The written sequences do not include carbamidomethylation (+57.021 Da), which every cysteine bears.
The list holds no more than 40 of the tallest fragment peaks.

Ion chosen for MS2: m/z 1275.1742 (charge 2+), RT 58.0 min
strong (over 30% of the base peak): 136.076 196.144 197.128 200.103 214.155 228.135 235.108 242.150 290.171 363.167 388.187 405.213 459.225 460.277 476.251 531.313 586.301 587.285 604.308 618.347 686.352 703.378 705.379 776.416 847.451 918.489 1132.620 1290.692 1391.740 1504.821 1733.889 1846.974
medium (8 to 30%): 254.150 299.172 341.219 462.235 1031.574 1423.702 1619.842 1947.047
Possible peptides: {"QIYAQVINDLTGTTLAAASSAGLE[+14.0157]K": "very likely"}
PTMs: methylation on E24
Precursor error: -1.8 ppm
Backbone bonds with an ion: 20 of 24
Source protein: Large ribosomal subunit protein uL18 (rplR, A0A2D3NDF7)
Residues the ladder does not order: Q1-I2, G12-T13, G22-L23, E24-K25
Peak assignments: b4-NH3 (459.225) | y8 (776.416) | int YAQ (363.167) | y9 (847.451) | y7 (705.379) | imm(Y) (136.076) | b3-NH3 (388.187) | a2 (214.155) | y10 (918.489) | y14 (1290.692) | y15 (1391.740) | b6-NH3 (686.352) | b2 (242.150) | y12 (1132.620) | b5-NH3 (587.285) | int YA (235.108) | y16 (1504.821) | y6 (618.347) | b3 (405.213) | y4 (460.277) | y18 (1733.889) | b4 (476.251) | y19 (1846.974) | b5 (604.308) | b6 (703.378) | y5 (531.313) | int AQ (200.103) | b5-H2O (586.301) | y2 (290.171) | int QV (228.135) | int YAQV (462.235) | y11 (1031.574) | y17 (1619.842) | int AQV (299.172) | int QVI (341.219)

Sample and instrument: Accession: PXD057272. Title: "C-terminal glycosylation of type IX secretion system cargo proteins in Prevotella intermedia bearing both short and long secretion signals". Derived from Prevotella intermedia ATCC 25611 = DSM 20706. Protease: trypsin. The data come from Orbitrap Fusion Lumos.